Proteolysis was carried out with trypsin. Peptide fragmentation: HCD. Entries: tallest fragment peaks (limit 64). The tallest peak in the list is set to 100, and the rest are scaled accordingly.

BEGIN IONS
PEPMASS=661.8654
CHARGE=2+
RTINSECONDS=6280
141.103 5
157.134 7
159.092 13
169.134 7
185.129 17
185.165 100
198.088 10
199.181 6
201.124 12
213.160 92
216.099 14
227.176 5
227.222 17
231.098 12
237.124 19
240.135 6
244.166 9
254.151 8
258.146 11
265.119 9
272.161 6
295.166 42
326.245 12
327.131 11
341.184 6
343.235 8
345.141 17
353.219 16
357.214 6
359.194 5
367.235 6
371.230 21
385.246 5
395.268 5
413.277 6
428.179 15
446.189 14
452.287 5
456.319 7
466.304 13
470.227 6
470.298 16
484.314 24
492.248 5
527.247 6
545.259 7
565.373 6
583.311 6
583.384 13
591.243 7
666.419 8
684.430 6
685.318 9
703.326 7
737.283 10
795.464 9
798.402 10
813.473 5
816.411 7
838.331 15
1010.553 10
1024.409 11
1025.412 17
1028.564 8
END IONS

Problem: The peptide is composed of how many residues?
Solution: The peptide is 12 residues long.

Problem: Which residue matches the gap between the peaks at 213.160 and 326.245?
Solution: The distance between the peaks is 113.085, which fits the residue mass of leucine or isoleucine (L/I), 113.084.

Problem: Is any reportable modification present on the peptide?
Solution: No modification to report.

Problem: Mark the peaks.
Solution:
- 295.17: y2
- 213.16: b2
- 326.25: b3
- 413.28: b4
- 484.31: b5
- 583.38: b6
- 684.43: b7
- 813.47: b8
- 1028.56: b10
- 492.25: y4-H2O
- 395.27: b4-H2O
- 466.30: b5-H2O
- 565.37: b6-H2O
- 666.42: b7-H2O
- 795.46: b8-H2O
- 1010.55: b10-H2O
- 185.17: a2
- 456.32: a5
- 198.09: NT-H2O internal
- 199.18: LL-CO internal
- 201.12: LS internal
- 216.10: NT internal
- 227.18: LL internal
- 231.10: TE internal
- 237.12: TY-CO internal
- 240.14: SAV-H2O internal
- 254.15: LSA-H2O internal
- 258.15: SAV internal
- 265.12: TY internal
- 272.16: LSA internal
- 327.13: TEN-H2O internal
- 345.14: TEN internal
- 359.19: SAVT internal
- 371.23: LSAV internal
- 385.25: LLSA internal
- 446.19: TENT internal

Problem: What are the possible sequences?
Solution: VLLSAVTENTYL, 99%

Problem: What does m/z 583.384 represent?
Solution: The peak at m/z 583.384 comes from b6, that is, the first 6 residues (VLLSAV), charge 1+.

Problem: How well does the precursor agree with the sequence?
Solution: By calculation the m/z is 661.8637, which means an error of +2.5 ppm.